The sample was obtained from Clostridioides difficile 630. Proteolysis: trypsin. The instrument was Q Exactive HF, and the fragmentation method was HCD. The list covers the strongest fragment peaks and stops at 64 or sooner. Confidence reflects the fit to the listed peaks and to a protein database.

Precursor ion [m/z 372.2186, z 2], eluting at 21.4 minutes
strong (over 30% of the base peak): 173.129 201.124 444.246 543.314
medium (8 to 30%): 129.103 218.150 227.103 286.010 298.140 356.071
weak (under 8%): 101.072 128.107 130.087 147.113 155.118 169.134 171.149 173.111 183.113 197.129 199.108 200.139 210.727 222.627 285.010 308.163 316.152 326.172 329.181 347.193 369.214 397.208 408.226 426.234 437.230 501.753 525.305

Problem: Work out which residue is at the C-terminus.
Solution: The residue is lysine (K).

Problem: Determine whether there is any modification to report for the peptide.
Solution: No reportable modification.

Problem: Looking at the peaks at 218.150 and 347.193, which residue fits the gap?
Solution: The peaks are 129.043 apart, matching glutamate (E) with residue mass 129.043.

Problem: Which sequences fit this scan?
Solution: TVVPEAK (prob. 99%)

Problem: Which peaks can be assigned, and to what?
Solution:
129.103,y1-H2O
130.087,y1-NH3
147.113,y1
169.134,internal-VP-CO
173.129,a2
183.113,b2-H2O
197.129,internal-VP
199.108,internal-PE-CO
200.139,y2-H2O
201.124,b2
218.150,y2
222.627,y4^2
227.103,internal-PE
298.140,internal-PEA
308.163,internal-VPE-H2O
326.172,internal-VPE
329.181,y3-H2O
347.193,y3
397.208,internal-VPEA
426.234,y4-H2O
444.246,y4
525.305,y5-H2O
543.314,y5